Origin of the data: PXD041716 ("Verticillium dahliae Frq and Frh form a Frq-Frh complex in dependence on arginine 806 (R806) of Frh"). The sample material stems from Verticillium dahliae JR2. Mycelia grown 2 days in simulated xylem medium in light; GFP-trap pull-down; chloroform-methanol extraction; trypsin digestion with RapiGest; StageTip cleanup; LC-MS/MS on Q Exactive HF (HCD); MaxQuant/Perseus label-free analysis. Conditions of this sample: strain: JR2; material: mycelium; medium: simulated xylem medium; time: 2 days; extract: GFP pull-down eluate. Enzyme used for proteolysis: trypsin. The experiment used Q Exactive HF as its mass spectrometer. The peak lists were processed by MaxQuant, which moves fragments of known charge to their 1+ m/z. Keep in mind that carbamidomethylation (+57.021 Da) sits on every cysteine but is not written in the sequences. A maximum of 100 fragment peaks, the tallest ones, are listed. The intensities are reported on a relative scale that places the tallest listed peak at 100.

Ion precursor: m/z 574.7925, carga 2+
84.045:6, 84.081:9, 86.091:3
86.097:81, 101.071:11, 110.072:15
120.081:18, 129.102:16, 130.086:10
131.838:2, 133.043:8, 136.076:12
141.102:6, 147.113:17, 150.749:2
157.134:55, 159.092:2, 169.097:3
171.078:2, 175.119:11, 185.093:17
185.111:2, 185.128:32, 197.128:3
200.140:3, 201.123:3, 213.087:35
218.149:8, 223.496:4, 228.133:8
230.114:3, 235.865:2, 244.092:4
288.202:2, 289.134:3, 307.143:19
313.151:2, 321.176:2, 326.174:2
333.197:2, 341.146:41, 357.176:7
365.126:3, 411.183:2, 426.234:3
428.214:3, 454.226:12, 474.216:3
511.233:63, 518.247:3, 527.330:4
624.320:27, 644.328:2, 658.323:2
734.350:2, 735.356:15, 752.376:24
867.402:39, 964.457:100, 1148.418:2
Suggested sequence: IAPDQIGFCK (0.99)
Precursor error: +0.8 ppm; Intensity explained: 84%; Cleavages seen: 8 of 9; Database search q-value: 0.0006; Precursor neutral mass: 1147.570 Da; Cleavage: one end was not made by the enzyme
Assignments: 964.46 (y8) | 86.10 (Imm-L/I) | 511.23 (y4) | 157.13 (a2) | 341.15 (internal PDQ) | 867.40 (y7) | 213.09 (internal PD) | 185.13 (b2) | 624.32 (y5) | 752.38 (y6) | 307.14 (y2) | 120.08 (Imm-F) | 185.09 (internal PD-CO) | 147.11 (y1) | 129.10 (y1-H2O) | 454.23 (internal PDQI) | 101.07 (Imm-Q) | 130.09 (y1-NH3) | 84.08 (Imm-K-NH3) | 133.04 (Imm-C(cam)) | 357.18 (internal DQI) | 141.10 (internal AP-CO) | 84.05 (Imm-Q-NH3) | 244.09 (internal DQ) | 474.22 (y8-NH3++) | 169.10 (internal AP) | 365.13 (internal GFC) | 289.13 (y2-H2O) | 518.25 (y9++) | 658.32 (internal PDQIGF)